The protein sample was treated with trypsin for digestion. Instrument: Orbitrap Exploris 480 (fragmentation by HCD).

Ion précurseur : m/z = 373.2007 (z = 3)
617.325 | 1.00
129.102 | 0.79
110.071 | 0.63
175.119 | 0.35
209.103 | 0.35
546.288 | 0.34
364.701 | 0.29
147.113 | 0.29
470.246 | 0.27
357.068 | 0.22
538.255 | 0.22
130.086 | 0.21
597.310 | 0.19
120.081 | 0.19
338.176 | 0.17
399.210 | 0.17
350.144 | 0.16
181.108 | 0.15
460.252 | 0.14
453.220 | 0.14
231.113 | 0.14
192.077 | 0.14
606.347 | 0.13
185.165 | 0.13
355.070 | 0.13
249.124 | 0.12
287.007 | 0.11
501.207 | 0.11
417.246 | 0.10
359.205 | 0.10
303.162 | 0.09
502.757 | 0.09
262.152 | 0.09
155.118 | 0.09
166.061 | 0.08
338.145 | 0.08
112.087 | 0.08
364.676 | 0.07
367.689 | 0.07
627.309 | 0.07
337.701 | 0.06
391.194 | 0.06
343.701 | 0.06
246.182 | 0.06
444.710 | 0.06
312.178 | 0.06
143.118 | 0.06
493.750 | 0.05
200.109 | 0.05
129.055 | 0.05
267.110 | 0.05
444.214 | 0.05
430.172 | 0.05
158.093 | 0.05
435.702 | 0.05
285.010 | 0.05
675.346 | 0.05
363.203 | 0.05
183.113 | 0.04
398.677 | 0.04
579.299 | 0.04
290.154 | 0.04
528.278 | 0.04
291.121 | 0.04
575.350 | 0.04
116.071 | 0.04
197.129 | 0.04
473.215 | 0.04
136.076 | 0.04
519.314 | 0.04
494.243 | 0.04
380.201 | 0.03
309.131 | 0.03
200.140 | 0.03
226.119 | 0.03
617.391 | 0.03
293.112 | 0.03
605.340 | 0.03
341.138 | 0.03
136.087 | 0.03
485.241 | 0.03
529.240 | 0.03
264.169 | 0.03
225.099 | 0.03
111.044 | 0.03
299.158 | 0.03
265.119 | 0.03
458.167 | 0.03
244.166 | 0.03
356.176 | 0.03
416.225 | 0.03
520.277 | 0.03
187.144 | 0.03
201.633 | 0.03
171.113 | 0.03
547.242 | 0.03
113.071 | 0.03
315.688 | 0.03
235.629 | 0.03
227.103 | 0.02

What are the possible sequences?
IVGNHHTPSR - 99%

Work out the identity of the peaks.
110.07 imm(H)
112.09 imm(R-NH3)
158.09 y_1-NH3
175.12 y_1
185.17 a_2
262.15 y_2
290.15 y_5-H2O 2+
299.16 y_5 2+
309.13 int. GNH
359.21 y_3
367.69 y_6 2+
380.20 b_7 2+
444.21 y_8-H2O 2+
444.71 y_8-NH3 2+
453.22 y_8 2+
460.25 y_4
493.75 y_9-H2O 2+
494.24 y_9-NH3 2+
502.76 y_9 2+
579.30 y_5-H2O
597.31 y_5